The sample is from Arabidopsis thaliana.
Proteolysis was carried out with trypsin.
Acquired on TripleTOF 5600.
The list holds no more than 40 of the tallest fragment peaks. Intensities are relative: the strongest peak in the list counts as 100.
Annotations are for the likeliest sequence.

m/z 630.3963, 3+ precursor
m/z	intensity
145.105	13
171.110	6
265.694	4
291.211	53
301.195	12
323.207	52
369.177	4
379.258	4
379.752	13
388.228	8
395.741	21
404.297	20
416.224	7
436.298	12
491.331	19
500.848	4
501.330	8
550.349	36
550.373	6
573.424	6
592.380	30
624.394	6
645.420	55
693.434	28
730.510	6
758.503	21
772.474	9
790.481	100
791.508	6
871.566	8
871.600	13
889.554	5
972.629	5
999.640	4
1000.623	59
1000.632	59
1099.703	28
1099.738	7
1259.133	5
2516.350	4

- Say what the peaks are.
  291.211 y1, 404.297 y2, 491.331 y3, 592.380 y4, 693.434 y5, 790.481 y6, 395.741 y6++, 889.554 y7, 265.694 b2++, 645.420 b3, 323.207 b3++, 758.503 b4, 379.752 b4++, 871.600 b5, 436.298 b5++, 1000.632 b6, 1099.703 b7, 550.349 b7++, 772.474 y6-H2O, 730.510 a4, 972.629 a6, 624.394 precursor-H2O+++

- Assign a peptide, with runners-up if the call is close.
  {"(+144.10)-IK(+144.10)DILEVPTTSLK(+144.10)": "99%"}

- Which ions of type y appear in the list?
  y1, y2, y3, y4, y5, y6 and y7.

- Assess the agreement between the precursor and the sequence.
  The theoretical m/z is 630.3943, which gives an error of +3.2 ppm.